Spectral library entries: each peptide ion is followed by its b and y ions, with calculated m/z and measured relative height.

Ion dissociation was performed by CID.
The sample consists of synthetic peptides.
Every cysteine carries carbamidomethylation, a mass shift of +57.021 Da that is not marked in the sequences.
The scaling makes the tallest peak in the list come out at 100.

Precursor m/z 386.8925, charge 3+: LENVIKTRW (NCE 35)
mz=243.134 int=6 (b2+)
mz=295.674 int=2 (y4++)
mz=352.216 int=2 (y5++)
mz=357.177 int=2 (b3+)
mz=401.750 int=2 (y6++)
mz=456.245 int=3 (b4+)
mz=458.772 int=46 (y7++)
mz=462.246 int=5 (y3+)
mz=523.293 int=100 (y8++)
mz=590.341 int=4 (y4+)
mz=703.425 int=2 (y5+)

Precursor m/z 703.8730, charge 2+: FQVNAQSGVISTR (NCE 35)
mz=276.134 int=61 (b2+)
mz=363.199 int=69 (y3+)
mz=375.203 int=19 (b3+)
mz=476.283 int=70 (y4+)
mz=489.246 int=10 (b4+)
mz=516.775 int=2 (y10++)
mz=560.283 int=22 (b5+)
mz=575.351 int=7 (y5+)
mz=630.339 int=5 (y12++)
mz=632.373 int=32 (y6+)
mz=688.341 int=20 (b6+)
mz=719.405 int=59 (y7+)
mz=775.373 int=8 (b7+)
mz=832.395 int=3 (b8+)
mz=847.463 int=62 (y8+)
mz=918.500 int=36 (y9+)
mz=931.463 int=27 (b9+)
mz=1032.543 int=79 (y10+)
mz=1044.547 int=48 (b10+)
mz=1131.579 int=100 (b11+)
mz=1232.627 int=2 (b12+)

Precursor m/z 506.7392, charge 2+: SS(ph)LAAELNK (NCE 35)
mz=147.113 int=2 (y1+)
mz=252.145 int=2 (y4++)
mz=255.038 int=14 (b2+)
mz=261.156 int=30 (y2+)
mz=323.182 int=5 (y6++)
mz=368.122 int=14 (b3+)
mz=374.240 int=41 (y3+)
mz=379.724 int=8 (y7++)
mz=439.159 int=53 (b4+)
mz=463.223 int=5 (y8++)
mz=574.320 int=100 (y5+)
mz=639.239 int=11 (b6+)
mz=645.357 int=92 (y6+)
mz=752.323 int=8 (b7+)
mz=758.441 int=37 (y7+)
mz=866.366 int=8 (b8+)

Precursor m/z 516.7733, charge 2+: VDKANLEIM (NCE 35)
mz=150.058 int=10 (y1+)
mz=215.103 int=6 (b2+)
mz=263.142 int=32 (y2+)
mz=264.642 int=3 (b5++)
mz=343.198 int=4 (b3+)
mz=385.706 int=9 (b7++)
mz=392.185 int=14 (y3+)
mz=414.235 int=4 (b4+)
mz=442.248 int=44 (b8++)
mz=467.239 int=2 (y8++)
mz=505.269 int=10 (y4+)
mz=528.278 int=10 (b5+)
mz=619.312 int=4 (y5+)
mz=641.362 int=31 (b6+)
mz=690.349 int=6 (y6+)
mz=770.404 int=83 (b7+)
mz=818.444 int=12 (y7+)
mz=883.488 int=100 (b8+)
mz=933.471 int=4 (y8+)

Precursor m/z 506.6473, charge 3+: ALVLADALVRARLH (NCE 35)
mz=185.128 int=6 (b2+)
mz=284.197 int=7 (b3+)
mz=397.281 int=2 (b4+)
mz=468.318 int=7 (b5+)
mz=525.812 int=9 (y9++)
mz=561.331 int=36 (y10++)
mz=617.873 int=36 (y11++)
mz=667.407 int=100 (y12++)
mz=681.933 int=1 (b13++)

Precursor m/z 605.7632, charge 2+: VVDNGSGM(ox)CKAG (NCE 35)
mz=199.144 int=13 (b2+)
mz=275.171 int=3 (y3+)
mz=314.171 int=11 (b3+)
mz=392.160 int=2 (y8++)
mz=428.214 int=10 (b4+)
mz=435.202 int=12 (y4+)
mz=449.181 int=1 (y9++)
mz=485.235 int=5 (b5+)
mz=506.695 int=42 (y10++)
mz=532.729 int=10 (b10++)
mz=556.229 int=17 (y11++)
mz=568.247 int=100 (b11++)
mz=572.267 int=2 (b6+)
mz=582.237 int=19 (y5+)
mz=639.259 int=14 (y6+)
mz=726.291 int=16 (y7+)
mz=783.312 int=29 (y8+)
mz=897.355 int=26 (y9+)
mz=936.355 int=6 (b9+)
mz=1012.382 int=84 (y10+)
mz=1064.450 int=9 (b10+)
mz=1111.451 int=7 (y11+)

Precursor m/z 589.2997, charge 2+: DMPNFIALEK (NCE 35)
mz=247.075 int=6 (b2+)
mz=276.155 int=2 (y2+)
mz=389.239 int=2 (y3+)
mz=458.170 int=2 (b4+)
mz=460.277 int=4 (y4+)
mz=466.266 int=100 (y8++)
mz=531.786 int=1 (y9++)
mz=573.361 int=4 (y5+)
mz=605.239 int=1 (b5+)
mz=718.323 int=3 (b6+)
mz=720.429 int=1 (y6+)
mz=789.360 int=1 (b7+)
mz=834.472 int=1 (y7+)
mz=902.444 int=3 (b8+)
mz=931.525 int=35 (y8+)
mz=1031.487 int=2 (b9+)

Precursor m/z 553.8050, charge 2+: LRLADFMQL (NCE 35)
mz=260.160 int=8 (y2+)
mz=270.192 int=3 (b2+)
mz=391.201 int=3 (y3+)
mz=424.228 int=13 (b7++)
mz=454.314 int=5 (b4+)
mz=488.258 int=100 (b8++)
mz=497.263 int=3 (y8++)
mz=538.269 int=5 (y4+)
mz=569.341 int=6 (b5+)
mz=653.296 int=2 (y5+)
mz=716.409 int=11 (b6+)
mz=837.417 int=3 (y7+)
mz=847.449 int=21 (b7+)
mz=975.508 int=8 (b8+)

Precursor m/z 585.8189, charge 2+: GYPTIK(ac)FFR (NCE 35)
mz=221.092 int=1 (b2+)
mz=322.187 int=2 (y2+)
mz=469.256 int=3 (y3+)
mz=475.777 int=100 (y7++)
mz=532.277 int=3 (b5+)
mz=639.361 int=5 (y4+)
mz=702.382 int=2 (b6+)
mz=752.445 int=1 (y5+)
mz=849.451 int=2 (b7+)
mz=853.493 int=2 (y6+)
mz=950.546 int=7 (y7+)
mz=996.519 int=1 (b8+)